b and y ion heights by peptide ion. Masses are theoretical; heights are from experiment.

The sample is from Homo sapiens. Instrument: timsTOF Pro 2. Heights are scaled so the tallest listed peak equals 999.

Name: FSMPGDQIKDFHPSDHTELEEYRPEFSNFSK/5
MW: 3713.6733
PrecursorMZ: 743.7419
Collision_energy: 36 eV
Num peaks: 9
235.108 999 b2
495.256 151 y4
637.812 636 y10^2
876.392 681 b8
887.918 424 y14^2
1006.971 802 y16^2
1156.518 787 b20^2
1156.527 726 y19^2
1298.591 409 y21^2

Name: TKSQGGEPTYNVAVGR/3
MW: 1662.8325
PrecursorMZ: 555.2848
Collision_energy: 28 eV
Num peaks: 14
317.182 190 b3
331.209 809 y3
402.246 999 y4
488.764 247 y9^2
501.314 447 y5
582.270 276 b11^2
615.357 875 y6
688.326 542 b7
778.421 333 y7
879.468 647 y8
886.427 314 b9
976.521 200 y9
1049.490 200 b10
1163.533 219 b11

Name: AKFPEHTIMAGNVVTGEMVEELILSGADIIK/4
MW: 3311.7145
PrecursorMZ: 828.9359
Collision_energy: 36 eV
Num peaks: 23
488.308 611 y4
559.345 97 y5
563.789 97 b10^2
592.300 97 b11^2
616.366 233 y6
649.322 485 b12^2
698.856 116 b13^2
703.398 999 y7
748.390 534 b14^2
816.483 553 y8
830.447 407 y15^2
891.946 242 b17^2
929.567 912 y9
957.466 679 b18^2
1007.000 116 b19^2
1008.550 776 y19^2
1042.651 495 y10
1071.522 204 b20^2
1136.043 97 b21^2
1171.693 126 y11
1183.593 204 b11
1192.585 271 b22^2
1495.773 271 b14

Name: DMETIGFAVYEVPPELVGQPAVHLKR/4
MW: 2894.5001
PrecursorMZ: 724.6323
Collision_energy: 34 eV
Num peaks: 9
247.075 412 b2
722.425 999 y13^2
770.952 312 y14^2
794.339 350 b7
820.515 300 y7
865.376 187 b8
964.444 125 b9
1005.595 125 y9
1217.748 175 y11

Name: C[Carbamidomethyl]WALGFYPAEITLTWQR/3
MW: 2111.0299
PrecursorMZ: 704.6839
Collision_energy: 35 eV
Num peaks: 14
303.178 525 y2
347.117 794 b2
489.257 448 y3
531.238 269 b4
559.304 935 y9^2
590.305 384 y4
607.830 999 y10^2
703.389 563 y5
735.328 909 b6
804.436 628 y6
898.392 730 b7
917.520 333 y7
1117.600 179 y9
1214.653 500 y10

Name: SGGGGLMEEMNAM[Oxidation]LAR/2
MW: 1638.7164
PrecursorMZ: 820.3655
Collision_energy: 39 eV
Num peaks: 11
429.209 796 b6
506.276 405 y4
560.250 145 b7
577.313 362 y5
689.292 159 b8
818.335 999 b9
822.396 217 y7
951.439 362 y8
1080.481 709 y9
1211.522 348 y10
1381.627 159 y12